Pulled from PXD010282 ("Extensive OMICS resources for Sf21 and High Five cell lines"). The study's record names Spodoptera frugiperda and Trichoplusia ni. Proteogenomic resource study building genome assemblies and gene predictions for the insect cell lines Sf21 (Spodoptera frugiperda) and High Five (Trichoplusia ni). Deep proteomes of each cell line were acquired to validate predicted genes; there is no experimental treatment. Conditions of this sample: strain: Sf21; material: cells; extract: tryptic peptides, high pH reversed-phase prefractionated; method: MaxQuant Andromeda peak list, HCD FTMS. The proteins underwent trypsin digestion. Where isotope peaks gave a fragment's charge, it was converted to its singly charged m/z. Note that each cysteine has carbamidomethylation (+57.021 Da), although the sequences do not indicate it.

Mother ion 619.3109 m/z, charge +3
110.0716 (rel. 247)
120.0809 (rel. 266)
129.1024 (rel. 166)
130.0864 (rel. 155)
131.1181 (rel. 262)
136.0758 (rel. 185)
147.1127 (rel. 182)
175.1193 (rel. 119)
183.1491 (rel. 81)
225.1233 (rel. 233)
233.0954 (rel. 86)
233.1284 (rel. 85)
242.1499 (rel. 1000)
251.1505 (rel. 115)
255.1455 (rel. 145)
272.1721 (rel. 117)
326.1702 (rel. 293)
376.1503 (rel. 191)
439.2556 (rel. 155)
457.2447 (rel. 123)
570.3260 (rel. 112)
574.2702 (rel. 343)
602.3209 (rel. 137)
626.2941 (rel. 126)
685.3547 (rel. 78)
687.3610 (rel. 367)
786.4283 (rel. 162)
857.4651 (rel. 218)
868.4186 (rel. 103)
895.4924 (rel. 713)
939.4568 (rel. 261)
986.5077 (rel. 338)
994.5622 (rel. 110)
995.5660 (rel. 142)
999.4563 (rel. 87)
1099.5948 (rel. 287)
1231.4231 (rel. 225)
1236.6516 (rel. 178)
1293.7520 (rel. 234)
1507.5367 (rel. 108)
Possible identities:
1) MPYDLHLEAVLGNMPR [confident]
Modified residues: none | Formula: C82H130N22O23S2 | Calculated mass: 1854.9121 Da | Neutral mass: 1854.911 Da
Peak assignments:
- 110.0716: immonium H
- 136.0758: immonium Y
- 175.1193: y1
- 255.1455: y2-NH3
- 272.1721: y2
- 376.1503: int PYD
- 574.2702: y5
- 626.2941: int PYDLH
- 687.3610: y6
- 786.4283: y7
- 857.4651: y8
- 986.5077: y9
- 999.4563: b8
- 1099.5948: y10
- 1236.6516: y11